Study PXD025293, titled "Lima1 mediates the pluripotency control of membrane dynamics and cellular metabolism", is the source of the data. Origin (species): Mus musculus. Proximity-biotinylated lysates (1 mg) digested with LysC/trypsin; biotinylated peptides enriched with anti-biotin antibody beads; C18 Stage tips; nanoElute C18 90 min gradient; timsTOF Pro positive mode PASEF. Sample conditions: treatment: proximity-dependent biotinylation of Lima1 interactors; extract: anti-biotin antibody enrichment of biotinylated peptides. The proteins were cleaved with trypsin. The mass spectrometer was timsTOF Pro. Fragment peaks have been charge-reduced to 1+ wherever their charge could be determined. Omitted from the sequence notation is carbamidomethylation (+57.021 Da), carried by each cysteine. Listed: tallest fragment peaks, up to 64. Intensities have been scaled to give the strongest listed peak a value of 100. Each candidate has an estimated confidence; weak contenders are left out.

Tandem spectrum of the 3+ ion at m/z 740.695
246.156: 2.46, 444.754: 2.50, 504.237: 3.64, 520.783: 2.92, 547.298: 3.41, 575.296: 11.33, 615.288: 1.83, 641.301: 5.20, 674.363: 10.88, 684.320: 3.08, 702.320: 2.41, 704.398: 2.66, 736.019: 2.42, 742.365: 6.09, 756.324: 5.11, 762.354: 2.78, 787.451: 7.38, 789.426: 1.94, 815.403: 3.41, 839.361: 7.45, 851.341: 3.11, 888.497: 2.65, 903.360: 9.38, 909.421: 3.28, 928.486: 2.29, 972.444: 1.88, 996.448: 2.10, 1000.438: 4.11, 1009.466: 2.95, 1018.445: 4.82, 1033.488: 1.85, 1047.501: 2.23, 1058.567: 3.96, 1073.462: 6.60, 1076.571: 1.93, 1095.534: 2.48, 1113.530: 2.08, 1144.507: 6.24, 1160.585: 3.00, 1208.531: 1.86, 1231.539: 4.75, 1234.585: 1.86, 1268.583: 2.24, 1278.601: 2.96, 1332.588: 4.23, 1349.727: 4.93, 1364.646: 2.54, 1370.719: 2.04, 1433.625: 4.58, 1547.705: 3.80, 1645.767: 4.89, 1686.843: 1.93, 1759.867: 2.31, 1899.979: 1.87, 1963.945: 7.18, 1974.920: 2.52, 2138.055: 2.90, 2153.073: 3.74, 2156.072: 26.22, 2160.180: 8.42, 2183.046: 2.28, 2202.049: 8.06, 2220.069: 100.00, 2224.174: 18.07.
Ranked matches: unassigned
Measured neutral mass: 2219.063 Da